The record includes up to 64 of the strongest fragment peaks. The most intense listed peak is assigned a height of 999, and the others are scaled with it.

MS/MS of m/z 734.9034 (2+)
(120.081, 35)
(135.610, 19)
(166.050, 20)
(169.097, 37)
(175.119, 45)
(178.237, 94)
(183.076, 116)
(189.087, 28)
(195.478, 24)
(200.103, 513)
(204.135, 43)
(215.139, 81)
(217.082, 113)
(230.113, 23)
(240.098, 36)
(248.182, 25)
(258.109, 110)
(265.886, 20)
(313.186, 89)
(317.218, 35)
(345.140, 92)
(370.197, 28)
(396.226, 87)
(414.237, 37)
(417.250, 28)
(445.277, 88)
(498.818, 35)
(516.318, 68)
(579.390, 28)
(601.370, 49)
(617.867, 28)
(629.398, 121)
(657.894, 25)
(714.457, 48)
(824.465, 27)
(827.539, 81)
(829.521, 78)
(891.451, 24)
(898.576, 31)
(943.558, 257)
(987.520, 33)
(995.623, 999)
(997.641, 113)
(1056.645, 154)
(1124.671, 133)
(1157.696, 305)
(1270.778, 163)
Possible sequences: {"SEQEPALLALIER": "confident"}
Chemical formula: C64H109N17O22
Precursor mass error: -0.7 ppm
Explained intensity: 37%
Residues the ladder does not order: S1-E2, A9-L10, I11-E12
Fragment annotation: y1 (175.119), y3 (417.250), y5 (601.370), y6 (714.457), y7 (827.539), y8 (898.576), y9 (995.623), y10 (1124.671), b2 (217.082), b3 (345.140), y11-H2O^2 (617.867), a2 (189.087), internal-PALLAL (579.390)

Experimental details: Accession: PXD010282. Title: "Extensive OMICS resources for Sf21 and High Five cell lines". The study's record names Spodoptera frugiperda and Trichoplusia ni. Sample conditions: strain: High Five; material: cells; extract: tryptic peptides, high pH reversed-phase prefractionated; method: MaxQuant Andromeda peak list, HCD FTMS. Enzymatic digestion was performed using trypsin. Where isotope peaks gave a fragment's charge, it was converted to its singly charged m/z.